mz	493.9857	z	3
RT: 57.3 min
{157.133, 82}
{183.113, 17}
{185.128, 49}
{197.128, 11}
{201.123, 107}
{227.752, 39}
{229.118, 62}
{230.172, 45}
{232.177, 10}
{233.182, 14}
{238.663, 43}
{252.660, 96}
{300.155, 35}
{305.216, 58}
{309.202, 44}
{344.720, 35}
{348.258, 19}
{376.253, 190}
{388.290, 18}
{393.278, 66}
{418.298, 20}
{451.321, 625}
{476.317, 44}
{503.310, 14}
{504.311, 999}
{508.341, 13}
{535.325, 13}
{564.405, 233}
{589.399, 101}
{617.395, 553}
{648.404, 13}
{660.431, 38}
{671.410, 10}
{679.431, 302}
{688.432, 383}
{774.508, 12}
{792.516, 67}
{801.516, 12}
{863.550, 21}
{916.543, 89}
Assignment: (tmtpro)-AQIAIDIK(tmtpro)
ID confidence: very strong
Molecular formula: C55[13C]14H120N12[15N]4O18 | Theoretical neutral mass: 1478.9318 Da | Precursor error: +2.4 ppm | Explained intensity: 88% | Bond coverage: 7 of 7 | Organism: Homo sapiens
Peak annotations:
| m/z | ion |
|---|---|
| 157.13 | int. IA-CO |
| 185.13 | int. IA |
| 201.12 | int. ID-CO |
| 229.12 | int. ID |
| 300.16 | int. AID |
| 305.22 | tag ion |
| 348.26 | a(1) |
| 376.25 | b(1) |
| 451.32 | y(1) |
| 476.32 | a(2) |
| 504.31 | b(2) |
| 564.41 | y(2) |
| 589.40 | a(3) |
| 617.40 | b(3) |
| 671.41 | b(4)-NH3 |
| 679.43 | y(3) |
| 688.43 | b(4) |
| 774.51 | y(4)-H2O |
| 792.52 | y(4) |
| 801.52 | b(5) |
| 863.55 | y(5) |
| 916.54 | b(6) |

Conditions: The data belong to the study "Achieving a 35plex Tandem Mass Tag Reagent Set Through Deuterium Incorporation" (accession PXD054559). In terms of species, the sample is from Homo sapiens. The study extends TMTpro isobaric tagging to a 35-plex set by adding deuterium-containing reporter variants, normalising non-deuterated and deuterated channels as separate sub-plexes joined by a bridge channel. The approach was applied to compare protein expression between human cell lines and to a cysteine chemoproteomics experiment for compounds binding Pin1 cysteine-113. Experimental condition: material: cells. Digested with trypsin. The method of fragmentation was HCD.